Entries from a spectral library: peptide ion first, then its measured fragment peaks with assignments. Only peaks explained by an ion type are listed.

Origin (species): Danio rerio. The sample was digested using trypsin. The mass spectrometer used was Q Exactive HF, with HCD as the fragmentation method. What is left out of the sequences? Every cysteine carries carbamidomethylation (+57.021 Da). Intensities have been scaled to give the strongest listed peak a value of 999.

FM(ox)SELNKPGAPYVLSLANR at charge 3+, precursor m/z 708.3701
120.081, 580 immonium F | 136.076, 34 immonium Y | 155.082, 54 internal PG |
175.119, 121 y1 | 217.082, 117 internal SE | 226.119, 283 internal PGA |
228.135, 71 internal LN | 231.115, 139 b2-CH4SO | 233.129, 164 internal PY-CO |
235.076, 32 internal M(ox)S | 243.147, 153 internal NK | 261.124, 213 internal PY |
272.135, 30 y2-NH3 | 289.162, 38 y2 | 295.112, 389 b2 |
318.146, 37 b3-CH4SO | 330.167, 100 internal SEL | 354.215, 73 internal KPGA |
356.229, 53 internal LNK | 360.197, 233 y3 | 382.143, 71 b3 |
444.212, 89 internal SELN | 473.285, 192 y4 | 486.234, 46 internal PGAPY |
493.175, 53 b4-H2O | 511.190, 87 b4 | 516.798, 167 y9^2+ |
560.318, 706 y5 | 585.304, 37 internal PGAPYV | 594.792, 38 b11^2+ |
596.278, 42 a5 | 606.262, 31 b5-H2O | 624.271, 62 b5 |
629.352, 90 y12^2+ | 673.402, 781 y6 | 676.327, 31 b12^2+ |
687.038, 86 precursor-CH4SO^3+ | 693.406, 137 y13^2+ | 738.312, 51 b6 |
750.423, 88 y14^2+ | 772.469, 440 y7 | 806.963, 91 y15^2+ |
862.976, 35 y16-NH3^2+ | 871.485, 145 y16^2+ | 905.998, 60 y17-H2O^2+ |
906.487, 86 y17-NH3^2+ | 915.002, 432 y17^2+ | 935.533, 228 y8 |
988.509, 39 y18^2+ | 1027.529, 73 b10-CH4SO | 1032.588, 614 y9 |
1091.525, 113 b10 | 1103.614, 43 y10 | 1160.642, 110 y11 |
1257.699, 999 y12 | 1385.788, 32 y13
Confidence in the match: firm, 99%

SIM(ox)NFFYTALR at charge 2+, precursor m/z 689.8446
120.081, 375 immonium F | 136.076, 123 immonium Y | 158.093, 25 y1-NH3 |
173.129, 603 a2 | 175.119, 261 y1 | 201.124, 309 b2 |
261.129, 36 internal IM(ox) | 262.087, 276 internal M(ox)N | 262.120, 56 internal NF |
271.177, 29 y2-NH3 | 284.163, 36 b3-CH4SO | 288.204, 91 y2 |
348.159, 134 b3 | 359.240, 106 y3 | 409.152, 143 internal M(ox)NF |
445.176, 37 b4-NH3 | 460.289, 261 y4 | 462.205, 39 b4 |
545.275, 56 b5-CH4SO | 556.224, 38 internal M(ox)NFF | 581.276, 80 y9-NH3^2+ |
589.789, 28 y9^2+ | 592.248, 37 b5-NH3 | 609.270, 86 b5 |
623.353, 555 y5 | 657.845, 25 precursor-CH4SO^2+ | 658.353, 36 precursor-CH4SO^2+ M+1 |
770.422, 999 y6 | 917.490, 438 y7 | 1031.533, 700 y8 |
1114.569, 259 y9-CH4SO | 1161.548, 45 y9-NH3 | 1178.569, 172 y9
Confidence in the match: firm, 99%

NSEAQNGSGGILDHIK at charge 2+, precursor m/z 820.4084
129.102, 758 y1-H2O | 147.113, 388 y1 | 202.082, 918 b2 |
313.115, 322 b3-H2O | 331.126, 999 b3 | 397.258, 307 y3 |
512.285, 519 y4 | 625.365, 281 y5 | 710.862, 219 y14-H2O^2+ |
811.393, 798 precursor-H2O^2+ | 852.497, 391 y8 | 996.550, 689 y10 |
1110.584, 989 y11 | 1221.626, 470 y12-NH3 | 1238.660, 368 y12 |
1309.686, 282 y13
Confidence in the match: firm, 99%

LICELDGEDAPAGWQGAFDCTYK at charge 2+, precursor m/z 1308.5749
129.103, 33 y1-H2O | 133.043, 111 immonium C(cam) | 147.113, 43 y1 |
199.181, 66 a2 | 227.177, 79 b2 | 262.086, 52 internal CT |
274.122, 42 internal IC | 290.081, 227 internal CE | 310.177, 71 y2 |
387.207, 146 b3 | 403.165, 270 internal ICE | 411.226, 67 y3 |
488.255, 54 a4 | 516.249, 314 b4 | 518.192, 214 internal CELD |
540.256, 39 internal PAGWQ | 571.255, 159 y4 | 601.340, 43 a5 |
629.336, 63 b5 | 686.284, 183 y5 | 726.348, 37 b6-H2O |
744.364, 73 b6 | 750.835, 30 y13^2+ | 833.352, 225 y6 |
904.393, 82 y7 | 912.410, 43 b8-H2O | 930.421, 132 b8 |
943.391, 29 y8-H2O | 961.410, 421 y8 | 1027.438, 58 b9-H2O |
1045.457, 105 b9 | 1071.458, 51 y9-H2O | 1072.444, 164 y9-NH3 |
1089.470, 195 y9 | 1098.474, 45 b10-H2O | 1116.496, 80 b10 |
1275.546, 115 y10 | 1332.570, 266 y11 | 1403.609, 70 y12 |
1483.632, 63 y13-NH3 | 1500.665, 999 y13 | 1571.704, 214 y14 |
1669.717, 24 y15-NH3 | 1686.725, 206 y15 | 1872.802, 128 y17 |
1987.823, 96 y18 | 2100.885, 31 y19
Confidence in the match: firm, 99%